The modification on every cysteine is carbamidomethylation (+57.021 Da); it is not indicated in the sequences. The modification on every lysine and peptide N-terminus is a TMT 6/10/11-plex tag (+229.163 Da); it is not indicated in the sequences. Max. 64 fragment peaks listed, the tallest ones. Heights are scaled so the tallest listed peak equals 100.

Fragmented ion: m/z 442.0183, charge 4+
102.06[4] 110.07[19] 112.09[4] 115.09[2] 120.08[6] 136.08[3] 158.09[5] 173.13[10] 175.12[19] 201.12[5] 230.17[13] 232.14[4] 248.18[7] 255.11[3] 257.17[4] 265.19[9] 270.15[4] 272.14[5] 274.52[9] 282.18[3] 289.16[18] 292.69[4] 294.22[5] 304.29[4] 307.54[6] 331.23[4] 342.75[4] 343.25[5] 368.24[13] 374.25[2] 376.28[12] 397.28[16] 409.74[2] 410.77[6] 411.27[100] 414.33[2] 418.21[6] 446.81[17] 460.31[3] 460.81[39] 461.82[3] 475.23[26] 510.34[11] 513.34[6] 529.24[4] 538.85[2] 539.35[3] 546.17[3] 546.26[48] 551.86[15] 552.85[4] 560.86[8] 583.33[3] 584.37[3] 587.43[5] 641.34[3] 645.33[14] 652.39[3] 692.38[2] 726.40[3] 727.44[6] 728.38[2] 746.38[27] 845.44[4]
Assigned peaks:
y1 +R 175.12
y2 +N 289.16
y3 +E 418.21
y4 +G 475.23
y5 +A 546.26
y6 +V 645.33
y7 +T 746.38
y8 +V 845.44
b1 +K 587.43
b1++ 294.22
b2++ +P 342.75
b3++ +H 411.27
b3+++ 274.52
b4++ +V 460.81
b4+++ 307.54
b5++ +V 510.34
b6++ +T 560.86
b6+++ 374.25
y1-NH3 158.09
y2-NH3 272.14
y5-NH3 529.24
b6-H2O++ 551.86
int(VT-CO) 173.13
int(VT) 201.12
imm. E 102.06
imm. H 110.07
imm. R-NH3 112.09
intact tag 230.17
Candidate: KPHVVTVAGENR (firm)
Precursor error: +1.6 ppm
Matched intensity: 71%
Bond coverage: 11 of 11
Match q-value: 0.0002
Measured neutral mass: 1764.044 Da
Order not shown by the fragments: none

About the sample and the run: In terms of species, the sample is from Rattus norvegicus. Sample details: material: adenohypophysis; multiplexed conditions: negative control and GnRH (gonadorelin) treated. Peptides were produced with trypsin as the protease. Fragment spectra were generated by HCD and measured on Q Exactive HF.